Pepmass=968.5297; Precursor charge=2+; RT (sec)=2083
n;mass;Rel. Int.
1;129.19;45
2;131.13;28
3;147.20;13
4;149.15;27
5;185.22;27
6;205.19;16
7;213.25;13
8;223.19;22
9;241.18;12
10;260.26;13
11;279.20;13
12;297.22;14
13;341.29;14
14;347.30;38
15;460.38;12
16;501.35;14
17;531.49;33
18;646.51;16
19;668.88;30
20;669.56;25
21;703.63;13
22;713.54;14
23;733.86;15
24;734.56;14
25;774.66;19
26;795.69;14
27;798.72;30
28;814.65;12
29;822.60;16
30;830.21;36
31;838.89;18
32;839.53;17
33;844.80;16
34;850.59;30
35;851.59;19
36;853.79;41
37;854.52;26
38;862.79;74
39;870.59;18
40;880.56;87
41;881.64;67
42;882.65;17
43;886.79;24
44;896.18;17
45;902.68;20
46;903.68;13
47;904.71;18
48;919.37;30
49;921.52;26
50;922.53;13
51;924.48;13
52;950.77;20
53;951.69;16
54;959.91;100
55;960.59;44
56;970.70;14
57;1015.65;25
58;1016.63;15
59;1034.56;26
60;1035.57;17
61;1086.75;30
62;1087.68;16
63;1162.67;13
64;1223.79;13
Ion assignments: 129.19: y1-H2O+, 147.20: y1+, 185.22: a2+, 213.25: b2+, 260.26: y2+, 341.29: b3+, 347.30: y3+, 460.38: y4+, 531.49: y5+, 646.51: y6+, 703.63: b12++, 713.54: b6+, 774.66: y7+, 795.69: b14++, 798.72: y14++, 850.59: b7+, 851.59: b7+ iso1, 862.79: y15++, 902.68: y8+, 903.68: y8+ iso1, 921.52: b8+, 922.53: b8+ iso1, 959.91: parent-H2O++, 1015.65: y9+, 1034.56: b9+, 1035.57: b9+ iso1, 1086.75: y10+, 1087.68: y10+ iso1, 1162.67: b10+, 1223.79: y11+
Interpretation: VIQENEHALQKDALSIK
Est. probability: 99%
Calculated monoisotopic mass: 1935.0425 Da
Precursor error: +1.2 ppm
Bonds covered: 13 of 16
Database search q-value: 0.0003

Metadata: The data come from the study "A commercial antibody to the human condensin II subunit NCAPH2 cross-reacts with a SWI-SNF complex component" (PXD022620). The sample comes from Homo sapiens. Recorded for this sample: extract: on-bead tryptic digest of immunoprecipitate; method: Orbitrap Fusion. Peptides were generated by digestion with trypsin. Acquired with HCD fragmentation. Fragment masses are of low resolution, good to about 0.5 m/z.